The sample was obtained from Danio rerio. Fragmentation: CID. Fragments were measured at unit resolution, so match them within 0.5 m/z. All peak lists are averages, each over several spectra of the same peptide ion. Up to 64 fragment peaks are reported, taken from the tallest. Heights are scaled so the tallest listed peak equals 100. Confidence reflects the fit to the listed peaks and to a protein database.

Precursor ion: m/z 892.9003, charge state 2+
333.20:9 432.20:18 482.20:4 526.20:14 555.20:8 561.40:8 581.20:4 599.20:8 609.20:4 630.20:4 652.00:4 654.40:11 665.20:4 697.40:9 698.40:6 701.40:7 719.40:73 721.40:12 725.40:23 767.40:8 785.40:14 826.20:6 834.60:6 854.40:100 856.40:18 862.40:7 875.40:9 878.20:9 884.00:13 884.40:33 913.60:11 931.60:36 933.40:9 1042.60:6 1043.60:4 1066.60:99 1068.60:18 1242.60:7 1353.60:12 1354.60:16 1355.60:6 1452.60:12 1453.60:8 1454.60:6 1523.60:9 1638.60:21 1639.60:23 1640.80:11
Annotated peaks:
  333.20 y3 +ADK
  432.20 y4 +V
  561.40 y5 +E
  719.40 y7 +GT
  834.60 y8 +D
  931.60 y9 +P
  630.20 y12(2+) +QAE
  526.20 b4
  654.40 b5 +Q
  725.40 b6 +A
  854.40 b7 +E
  1066.60 b9 +PD
  1353.60 b12 +GTE
  1452.60 b13 +V
  1523.60 b14 +A
  1638.60 b15 +D
  701.40 y7-H2O
  913.60 y9-H2O
  1042.60 y10-H2O
  1242.60 y12-NH3
  933.40 b8-H2O
  697.40 a6
  884.00 precursor-H2O(2+)
  1453.60 b13 iso1
  1639.60 b15 iso1
Putative IDs:
1. Q[Gln->pyro-Glu]REEQAEPDGTEVADK, probability 99%
Modified residues: cyclisation to pyroglutamate on Q1; Monoisotopic mass: 1783.7861 Da; Intensity explained: 71%; Backbone bonds with an ion: 11 of 15; Order not fixed by the main ion series: Q1-E4, G10-T11